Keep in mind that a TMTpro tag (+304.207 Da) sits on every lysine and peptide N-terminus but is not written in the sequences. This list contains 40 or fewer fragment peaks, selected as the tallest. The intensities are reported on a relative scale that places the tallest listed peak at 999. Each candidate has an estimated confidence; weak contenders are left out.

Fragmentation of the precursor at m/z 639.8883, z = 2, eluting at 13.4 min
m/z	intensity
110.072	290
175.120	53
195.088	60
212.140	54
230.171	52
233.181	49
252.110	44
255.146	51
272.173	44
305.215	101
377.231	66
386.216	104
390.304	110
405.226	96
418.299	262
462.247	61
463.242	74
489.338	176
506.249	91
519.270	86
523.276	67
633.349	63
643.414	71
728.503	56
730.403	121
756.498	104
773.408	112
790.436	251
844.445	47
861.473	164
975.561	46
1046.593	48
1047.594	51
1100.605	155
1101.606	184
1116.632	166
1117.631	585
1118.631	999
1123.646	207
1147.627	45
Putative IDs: {"LAPGLHGGPR": "99%"}
Mods: only the fixed ones; Precursor error: +7.2 ppm; Explained intensity: 45%; Bond coverage: 7 of 9; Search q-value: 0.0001; Protein match: Cadherin-5 (Cdh5, P55284); Residues whose order the peaks leave open: P3-G4
Labelled peaks:
- Imm-H, 110.07
- y1+, 175.12
- HGG internal, 252.11
- y2-NH3+, 255.15
- y2+, 272.17
- intact tag, 305.22
- y4+, 386.22
- a1+, 390.30
- PGLH internal, 405.23
- b1+, 418.30
- PGLHG internal, 462.25
- b2+, 489.34
- y5-NH3+, 506.25
- PGLHGG internal, 519.27
- y5+, 523.28
- b4+, 643.41
- a5+, 728.50
- b5+, 756.50
- y8-NH3+, 773.41
- y8+, 790.44
- y9-NH3+, 844.45
- y9+, 861.47

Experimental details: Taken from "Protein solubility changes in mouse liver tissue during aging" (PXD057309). Species of origin: Mus musculus. Recorded for this sample: run type: fraction series; material: liver; fraction: 48. Proteolytic enzyme: trypsin. The peptide ions were fragmented by HCD; the mass spectrometer was Orbitrap Exploris 480.